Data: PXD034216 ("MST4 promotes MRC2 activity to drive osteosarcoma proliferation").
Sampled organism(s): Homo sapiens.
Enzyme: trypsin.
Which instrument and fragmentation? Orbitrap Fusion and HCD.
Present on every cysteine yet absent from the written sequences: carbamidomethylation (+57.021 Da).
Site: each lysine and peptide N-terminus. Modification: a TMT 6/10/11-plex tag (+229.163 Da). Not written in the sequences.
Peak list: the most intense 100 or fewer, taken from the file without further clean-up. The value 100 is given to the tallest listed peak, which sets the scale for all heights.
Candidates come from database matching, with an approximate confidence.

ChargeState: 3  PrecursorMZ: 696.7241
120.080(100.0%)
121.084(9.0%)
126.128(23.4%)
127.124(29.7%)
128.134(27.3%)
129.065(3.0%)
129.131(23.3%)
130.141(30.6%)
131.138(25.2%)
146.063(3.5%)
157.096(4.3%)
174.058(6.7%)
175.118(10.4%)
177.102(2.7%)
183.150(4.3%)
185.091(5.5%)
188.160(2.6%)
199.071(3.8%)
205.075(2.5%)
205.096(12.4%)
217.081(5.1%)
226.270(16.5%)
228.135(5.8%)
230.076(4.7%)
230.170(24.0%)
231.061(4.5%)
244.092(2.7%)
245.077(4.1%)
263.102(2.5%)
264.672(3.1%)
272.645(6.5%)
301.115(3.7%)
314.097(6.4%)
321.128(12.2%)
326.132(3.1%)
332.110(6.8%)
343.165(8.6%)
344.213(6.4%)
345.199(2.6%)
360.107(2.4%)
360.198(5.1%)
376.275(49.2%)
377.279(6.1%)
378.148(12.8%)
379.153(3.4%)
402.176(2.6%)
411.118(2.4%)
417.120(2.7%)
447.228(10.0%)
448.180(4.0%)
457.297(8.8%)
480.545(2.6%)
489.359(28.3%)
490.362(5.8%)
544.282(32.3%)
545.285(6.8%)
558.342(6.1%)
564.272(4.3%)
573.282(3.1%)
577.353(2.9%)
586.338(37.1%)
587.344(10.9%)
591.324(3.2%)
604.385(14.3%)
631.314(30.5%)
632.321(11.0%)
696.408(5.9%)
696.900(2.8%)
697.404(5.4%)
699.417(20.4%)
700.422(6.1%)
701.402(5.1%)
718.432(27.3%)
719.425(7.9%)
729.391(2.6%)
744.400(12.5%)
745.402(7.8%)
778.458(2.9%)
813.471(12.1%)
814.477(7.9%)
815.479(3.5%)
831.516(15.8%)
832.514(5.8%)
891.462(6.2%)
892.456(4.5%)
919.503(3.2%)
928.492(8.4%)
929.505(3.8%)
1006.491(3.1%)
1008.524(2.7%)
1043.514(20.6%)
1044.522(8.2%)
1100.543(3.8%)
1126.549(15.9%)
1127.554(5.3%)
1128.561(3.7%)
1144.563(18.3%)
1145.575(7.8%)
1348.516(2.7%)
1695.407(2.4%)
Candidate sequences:
1. NLELNDDTILNDIK [0.99]
Modified residues: only the fixed ones
Elemental formula: C85[13C]8H156N20[15N]2O31
Error: -0.5 ppm
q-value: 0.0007
Protein: Tetratricopeptide repeat protein 27 (TTC27, Q6P3X3)
Fragment annotation: {"126.128": "reporter", "127.124": "reporter", "128.134": "reporter", "129.131": "reporter", "130.141": "reporter", "131.138": "reporter", "230.170": "intact tag", "314.097": "int. DDT-H2O", "332.110": "int. DDT", "344.213": "b1", "376.275": "y1", "377.279": "y1 isotope", "457.297": "b2", "489.359": "y2", "490.362": "y2 isotope", "558.342": "a3", "586.338": "b3", "587.344": "b3 isotope", "604.385": "y3", "699.417": "b4", "700.422": "y4-H2O", "701.402": "y4-NH3", "718.432": "y4", "813.471": "b5", "814.477": "b5 isotope", "815.479": "b5 2nd isotope", "831.516": "y5", "832.514": "y5 isotope", "928.492": "b6", "1043.514": "b7", "1044.522": "b7 isotope", "1126.549": "b8-H2O", "1127.554": "b8-H2O isotope", "1128.561": "b8-H2O 2nd isotope", "1144.563": "b8", "1145.575": "b8 isotope"}